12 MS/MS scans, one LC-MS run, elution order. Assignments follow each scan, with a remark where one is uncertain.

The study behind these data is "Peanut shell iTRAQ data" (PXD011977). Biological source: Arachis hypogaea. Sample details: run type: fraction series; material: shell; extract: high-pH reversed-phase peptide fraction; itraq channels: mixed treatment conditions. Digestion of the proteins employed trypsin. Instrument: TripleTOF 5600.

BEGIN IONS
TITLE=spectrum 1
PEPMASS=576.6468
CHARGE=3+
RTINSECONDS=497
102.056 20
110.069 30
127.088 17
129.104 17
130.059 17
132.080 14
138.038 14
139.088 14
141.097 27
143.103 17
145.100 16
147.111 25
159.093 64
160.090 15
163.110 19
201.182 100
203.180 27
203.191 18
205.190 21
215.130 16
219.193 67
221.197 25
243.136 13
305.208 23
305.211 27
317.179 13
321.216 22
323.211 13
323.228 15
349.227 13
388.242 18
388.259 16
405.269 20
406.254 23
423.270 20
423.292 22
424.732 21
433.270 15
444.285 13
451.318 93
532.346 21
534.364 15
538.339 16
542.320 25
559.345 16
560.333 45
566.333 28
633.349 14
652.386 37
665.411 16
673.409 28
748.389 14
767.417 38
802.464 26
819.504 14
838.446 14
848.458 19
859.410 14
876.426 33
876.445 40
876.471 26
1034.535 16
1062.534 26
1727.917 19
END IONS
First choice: (+304.21)-RGDNEWVDK(+304.21) with an M+1 precursor
ID confidence: 95%
Calculated monoisotopic mass: 1725.9260 Da; Matched intensity: 21%; Bonds covered: 4 of 8; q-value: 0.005
Ions assigned: 451.318 = y1 | 159.093 = immonium W | 876.445 = b5 | 305.211 = cleaved tag | 1062.534 = b6 | 102.056 = immonium E | 665.411 = y3 | 1034.535 = a6 | 859.410 = b5-NH3 | 317.179 = b3++

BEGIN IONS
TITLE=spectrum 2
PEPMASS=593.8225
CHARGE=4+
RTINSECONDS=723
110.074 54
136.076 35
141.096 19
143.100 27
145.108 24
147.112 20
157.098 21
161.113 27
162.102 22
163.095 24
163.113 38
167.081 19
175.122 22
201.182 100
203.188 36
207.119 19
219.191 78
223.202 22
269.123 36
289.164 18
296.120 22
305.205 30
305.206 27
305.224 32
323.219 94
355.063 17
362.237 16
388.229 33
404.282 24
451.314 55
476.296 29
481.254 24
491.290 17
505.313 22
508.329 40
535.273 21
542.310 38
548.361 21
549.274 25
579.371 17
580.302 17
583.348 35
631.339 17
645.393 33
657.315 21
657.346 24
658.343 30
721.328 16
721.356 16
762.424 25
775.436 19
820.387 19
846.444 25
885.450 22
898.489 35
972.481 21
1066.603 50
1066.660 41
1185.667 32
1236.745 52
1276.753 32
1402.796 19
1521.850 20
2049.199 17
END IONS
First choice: (+304.21)-VK(+304.21)DDVAPSEVDAM(+15.99)VNR with an M+3 precursor
ID confidence: 90%
Calculated monoisotopic mass: 2368.2518 Da; Matched intensity: 16%; Bonds covered: 9 of 15; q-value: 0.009
Ions assigned: 1236.745 = b6 | 583.348 = b5++ | 388.229 = y3 | 404.282 = b1 | 175.122 = y1 | 535.273 = y4 | 972.481 = y9-CH4SO | 775.436 = b9++ | 1402.796 = b8-H2O | 820.387 = y7 | 289.164 = y2 | 721.328 = y6

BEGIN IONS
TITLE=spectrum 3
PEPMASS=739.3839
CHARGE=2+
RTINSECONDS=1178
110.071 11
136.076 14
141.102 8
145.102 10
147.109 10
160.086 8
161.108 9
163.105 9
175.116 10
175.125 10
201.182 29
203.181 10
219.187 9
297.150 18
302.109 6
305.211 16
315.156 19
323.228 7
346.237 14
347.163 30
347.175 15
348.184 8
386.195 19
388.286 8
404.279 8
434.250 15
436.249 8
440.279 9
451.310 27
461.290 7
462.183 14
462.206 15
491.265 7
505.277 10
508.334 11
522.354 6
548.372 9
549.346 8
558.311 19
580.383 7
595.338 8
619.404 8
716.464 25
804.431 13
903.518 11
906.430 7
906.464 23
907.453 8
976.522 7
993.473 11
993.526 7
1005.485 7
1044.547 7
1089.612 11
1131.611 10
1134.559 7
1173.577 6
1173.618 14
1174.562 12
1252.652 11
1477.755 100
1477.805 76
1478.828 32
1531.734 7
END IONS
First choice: (+304.21)-EALGEVLN(+0.98)GDR
ID confidence: 55%
Ions assigned: 1477.755 = precursor | 347.163 = y3 | 305.211 = cleaved tag | 434.250 = b1 | 462.183 = y4 | 804.431 = b5 | 903.518 = b6 | 1131.611 = b8 | 175.116 = y1 | 505.277 = b2

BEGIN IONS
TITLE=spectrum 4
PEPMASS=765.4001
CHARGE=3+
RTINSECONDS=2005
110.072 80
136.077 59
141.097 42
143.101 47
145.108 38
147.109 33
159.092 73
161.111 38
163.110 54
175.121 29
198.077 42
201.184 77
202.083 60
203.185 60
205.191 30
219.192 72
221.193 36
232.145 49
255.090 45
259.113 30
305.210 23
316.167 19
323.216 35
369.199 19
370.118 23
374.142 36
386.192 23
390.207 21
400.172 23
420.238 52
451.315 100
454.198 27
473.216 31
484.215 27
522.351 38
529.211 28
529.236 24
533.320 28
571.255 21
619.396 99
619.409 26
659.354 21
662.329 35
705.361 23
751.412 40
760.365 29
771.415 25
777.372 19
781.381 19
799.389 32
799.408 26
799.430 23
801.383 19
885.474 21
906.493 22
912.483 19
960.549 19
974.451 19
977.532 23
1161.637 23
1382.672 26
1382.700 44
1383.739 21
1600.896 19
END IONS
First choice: SNVGQTDVNAVTWGVFPAK(+304.21)
ID confidence: 65%
Ions assigned: 451.315 = y1 | 159.092 = immonium W | 202.083 = b2 | 522.351 = y2 | 619.409 = y3 | 801.383 = b8

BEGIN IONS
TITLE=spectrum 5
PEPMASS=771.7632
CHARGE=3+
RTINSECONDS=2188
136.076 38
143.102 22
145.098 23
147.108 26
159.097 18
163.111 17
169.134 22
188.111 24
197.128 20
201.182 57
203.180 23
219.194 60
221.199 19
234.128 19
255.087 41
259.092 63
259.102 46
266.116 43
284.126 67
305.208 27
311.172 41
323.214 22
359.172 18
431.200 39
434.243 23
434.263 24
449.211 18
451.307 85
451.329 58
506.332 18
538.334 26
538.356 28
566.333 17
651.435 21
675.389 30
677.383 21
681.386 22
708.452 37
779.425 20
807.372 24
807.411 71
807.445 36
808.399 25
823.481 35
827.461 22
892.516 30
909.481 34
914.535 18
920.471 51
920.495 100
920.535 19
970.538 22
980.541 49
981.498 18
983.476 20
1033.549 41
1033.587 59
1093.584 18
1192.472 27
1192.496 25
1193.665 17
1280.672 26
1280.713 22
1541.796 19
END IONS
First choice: (+304.21)-EATSNLLPVNFN(+0.98)GLSK(+304.21)
ID confidence: 99%
Calculated monoisotopic mass: 2312.2837 Da; Precursor error: -6.9 ppm; Matched intensity: 22%; Bonds covered: 9 of 15; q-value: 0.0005
Ions assigned: 920.495 = b6 | 807.411 = b5 | 1033.587 = b7 | 311.172 = int. PVN | 708.452 = y4 | 823.481 = y5 | 538.356 = y2 | 434.263 = b1 | 1280.713 = y9 | 970.538 = y6 | 651.435 = y3

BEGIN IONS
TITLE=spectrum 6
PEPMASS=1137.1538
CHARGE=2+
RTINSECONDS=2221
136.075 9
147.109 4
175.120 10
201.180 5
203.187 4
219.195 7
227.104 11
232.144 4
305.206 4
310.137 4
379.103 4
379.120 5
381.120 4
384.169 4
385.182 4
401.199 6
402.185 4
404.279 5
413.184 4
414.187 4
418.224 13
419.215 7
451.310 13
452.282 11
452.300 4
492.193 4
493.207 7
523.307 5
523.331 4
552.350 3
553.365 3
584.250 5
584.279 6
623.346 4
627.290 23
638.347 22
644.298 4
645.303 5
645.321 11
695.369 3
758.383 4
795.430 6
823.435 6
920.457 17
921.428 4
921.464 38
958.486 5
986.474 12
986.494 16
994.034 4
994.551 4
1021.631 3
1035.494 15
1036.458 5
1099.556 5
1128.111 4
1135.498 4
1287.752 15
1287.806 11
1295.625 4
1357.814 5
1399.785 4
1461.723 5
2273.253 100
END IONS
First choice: (+304.21)-FAN(+0.98)GGAYPPDLSLITK(+304.21)
ID confidence: 25%
Ions assigned: 638.347 = b3 | 986.494 = b7 | 452.282 = b1 | 136.075 = immonium Y | 823.435 = b6 | 795.430 = a6 | 1295.625 = b10 | 695.369 = b4

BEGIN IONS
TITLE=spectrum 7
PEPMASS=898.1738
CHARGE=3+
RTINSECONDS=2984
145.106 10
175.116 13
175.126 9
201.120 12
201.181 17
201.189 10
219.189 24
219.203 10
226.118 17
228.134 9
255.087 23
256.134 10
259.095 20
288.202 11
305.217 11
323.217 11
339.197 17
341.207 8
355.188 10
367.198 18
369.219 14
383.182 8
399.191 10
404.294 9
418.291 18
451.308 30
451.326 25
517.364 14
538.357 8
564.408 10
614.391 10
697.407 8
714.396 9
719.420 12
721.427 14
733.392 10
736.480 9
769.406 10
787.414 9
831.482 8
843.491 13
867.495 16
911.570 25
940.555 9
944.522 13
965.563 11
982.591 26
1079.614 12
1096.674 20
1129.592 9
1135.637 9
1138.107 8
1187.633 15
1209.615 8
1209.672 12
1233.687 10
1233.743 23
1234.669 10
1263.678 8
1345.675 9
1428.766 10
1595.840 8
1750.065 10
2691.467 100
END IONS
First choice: (+304.21)-IVSDFVNEHIHNAPSLAAALIR with an M+1 precursor
ID confidence: 55%
Next best: (+304.21)-IVSDFVN(+0.98)EHIHNAPSLAAALIR (prob. 30%); (+304.21)-IVSDFVNEHIHN(+0.98)APSLAAALIR (prob. 15%)
Either deamidation, or the instrument picked a heavier isotope.
Ions assigned, taking the likeliest candidate: 2691.467 = precursor | 982.591 = y10 | 911.570 = y9 | 418.291 = b1 | 517.364 = b2 | 175.116 = y1 | 719.420 = b4 | 1079.614 = b7 | 288.202 = y2 | 965.563 = b6 | 1233.687 = y12 | 614.391 = y6 | 1345.675 = b9 | 1595.840 = b11

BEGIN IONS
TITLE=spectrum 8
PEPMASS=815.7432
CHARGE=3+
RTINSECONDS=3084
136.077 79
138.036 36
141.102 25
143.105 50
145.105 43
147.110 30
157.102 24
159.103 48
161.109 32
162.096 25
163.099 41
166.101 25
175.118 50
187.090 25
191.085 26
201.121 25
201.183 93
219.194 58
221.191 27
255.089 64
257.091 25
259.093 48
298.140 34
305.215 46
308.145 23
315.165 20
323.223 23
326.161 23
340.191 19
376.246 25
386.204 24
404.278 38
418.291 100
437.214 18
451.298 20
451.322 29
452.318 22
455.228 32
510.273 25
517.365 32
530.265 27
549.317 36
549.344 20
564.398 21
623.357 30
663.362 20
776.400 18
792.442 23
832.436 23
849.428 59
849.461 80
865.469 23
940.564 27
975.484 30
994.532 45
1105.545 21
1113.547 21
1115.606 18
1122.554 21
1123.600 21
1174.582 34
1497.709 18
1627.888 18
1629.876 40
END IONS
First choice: (+304.21)-LMNEGPPMFQEEILYATR with an M+2 precursor
ID confidence: 98%
Calculated monoisotopic mass: 2442.2230 Da; Matched intensity: 24%; Bonds covered: 11 of 17; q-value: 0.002
Ions assigned: 418.291 = b1 | 136.077 = immonium Y | 849.428 = b5 | 175.118 = y1 | 994.532 = y8 | 1174.582 = b8 | 623.357 = y5 | 510.273 = y4 | 865.469 = y7 | 1122.554 = y9 | 1105.545 = y9-NH3 | 549.344 = b2 | 1497.709 = y12

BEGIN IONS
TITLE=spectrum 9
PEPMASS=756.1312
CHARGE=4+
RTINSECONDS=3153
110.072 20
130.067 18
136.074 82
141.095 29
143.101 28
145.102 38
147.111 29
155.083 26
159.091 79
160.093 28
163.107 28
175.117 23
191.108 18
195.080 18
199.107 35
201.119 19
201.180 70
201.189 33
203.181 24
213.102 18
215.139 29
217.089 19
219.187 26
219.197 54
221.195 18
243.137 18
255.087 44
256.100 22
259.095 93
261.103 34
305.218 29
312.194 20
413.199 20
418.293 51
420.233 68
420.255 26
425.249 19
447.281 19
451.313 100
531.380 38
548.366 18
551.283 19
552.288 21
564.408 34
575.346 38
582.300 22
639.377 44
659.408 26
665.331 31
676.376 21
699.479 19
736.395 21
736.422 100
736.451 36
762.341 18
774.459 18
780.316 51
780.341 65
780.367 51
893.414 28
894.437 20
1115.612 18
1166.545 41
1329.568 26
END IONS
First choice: (+304.21)-DMNDITN(+0.98)GYLETTINWVPGMK(+304.21)
ID confidence: 80%
Ions assigned: 736.422 = y4 | 451.313 = y1 | 136.074 = immonium Y | 159.091 = immonium W | 420.233 = b1 | 780.341 = b4 | 639.377 = y3 | 1166.545 = b8 | 665.331 = b3 | 893.414 = b5 | 1329.568 = b9 | 551.283 = b2 | 762.341 = b4-H2O

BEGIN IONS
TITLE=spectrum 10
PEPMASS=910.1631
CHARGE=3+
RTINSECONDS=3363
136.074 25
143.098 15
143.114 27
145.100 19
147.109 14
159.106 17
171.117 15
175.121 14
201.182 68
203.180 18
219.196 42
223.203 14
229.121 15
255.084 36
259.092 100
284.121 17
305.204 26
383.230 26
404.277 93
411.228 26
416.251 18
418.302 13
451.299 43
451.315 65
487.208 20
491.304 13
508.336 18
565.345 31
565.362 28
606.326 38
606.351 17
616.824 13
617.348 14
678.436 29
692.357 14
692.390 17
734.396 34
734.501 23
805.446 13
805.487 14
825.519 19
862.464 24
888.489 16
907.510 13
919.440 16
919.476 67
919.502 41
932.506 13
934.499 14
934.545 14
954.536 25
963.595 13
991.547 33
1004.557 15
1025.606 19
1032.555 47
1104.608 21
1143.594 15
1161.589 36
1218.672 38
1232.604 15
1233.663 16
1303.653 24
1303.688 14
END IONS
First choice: (+304.21)-VSN(+0.98)QQGLEAAVEATAEFLNK(+304.21)
ID confidence: 75%
Next best: (+304.21)-VSNQ(+0.98)QGLEAAVEATAEFLNK(+304.21) (prob. 20%)
The fragments leave the site open.
Ions assigned, taking the likeliest candidate: 404.277 = b1 | 919.476 = b6 | 451.315 = y1 | 1032.555 = b7 | 1161.589 = b8 | 734.396 = b4 | 678.436 = y3 | 565.362 = y2 | 862.464 = b5 | 825.519 = y4 | 1025.606 = y6 | 606.351 = b3 | 1143.594 = b8-H2O | 1303.688 = b10 | 491.304 = b2

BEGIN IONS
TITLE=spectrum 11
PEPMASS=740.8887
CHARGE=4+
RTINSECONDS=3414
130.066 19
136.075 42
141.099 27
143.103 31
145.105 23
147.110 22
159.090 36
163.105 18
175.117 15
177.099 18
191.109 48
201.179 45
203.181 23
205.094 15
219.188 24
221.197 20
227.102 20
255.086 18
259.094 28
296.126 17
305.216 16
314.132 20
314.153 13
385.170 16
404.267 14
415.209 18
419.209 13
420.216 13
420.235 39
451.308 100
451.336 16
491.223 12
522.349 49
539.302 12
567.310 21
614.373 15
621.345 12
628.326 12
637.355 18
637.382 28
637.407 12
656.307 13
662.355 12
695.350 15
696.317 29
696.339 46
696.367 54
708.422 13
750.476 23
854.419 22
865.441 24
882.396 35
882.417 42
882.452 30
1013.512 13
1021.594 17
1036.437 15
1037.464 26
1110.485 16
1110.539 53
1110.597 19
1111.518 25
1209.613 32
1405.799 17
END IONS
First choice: (+304.21)-DFEWIDVFGAAPESATGLLN(+0.98)AK(+304.21)
ID confidence: 90%
Calculated monoisotopic mass: 2959.5429 Da; Precursor error: -5.8 ppm; Matched intensity: 28%; Bonds covered: 10 of 21; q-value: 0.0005
Ions assigned: 1110.539 = b6 | 522.349 = y2 | 696.339 = b3 | 882.417 = b4 | 420.235 = b1 | 159.090 = immonium W | 1209.613 = b7 | 637.382 = y3 | 750.476 = y4 | 567.310 = b2 | 314.132 = int. PES | 296.126 = int. PES-H2O | 1405.799 = y11 | 385.170 = int. APES

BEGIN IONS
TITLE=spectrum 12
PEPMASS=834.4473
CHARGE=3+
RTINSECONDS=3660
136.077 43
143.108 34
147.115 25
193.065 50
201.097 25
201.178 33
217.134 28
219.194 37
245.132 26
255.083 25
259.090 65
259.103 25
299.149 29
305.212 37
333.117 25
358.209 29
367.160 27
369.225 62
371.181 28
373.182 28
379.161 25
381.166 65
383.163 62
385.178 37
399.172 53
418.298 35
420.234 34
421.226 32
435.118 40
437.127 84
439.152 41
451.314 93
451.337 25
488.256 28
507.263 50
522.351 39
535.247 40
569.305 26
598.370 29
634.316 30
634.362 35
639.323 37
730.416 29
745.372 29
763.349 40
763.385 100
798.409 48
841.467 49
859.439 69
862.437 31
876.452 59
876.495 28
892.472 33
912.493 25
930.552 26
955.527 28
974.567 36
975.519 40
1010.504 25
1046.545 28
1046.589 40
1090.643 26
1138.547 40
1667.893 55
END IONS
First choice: (+304.21)-DSPGGPWQFVGLLPLFDPPR with an M+2 precursor
ID confidence: 30%
Ions assigned: 369.225 = y3 | 1667.893 = y14-NH3 | 507.263 = b2 | 420.234 = b1 | 421.226 = y7++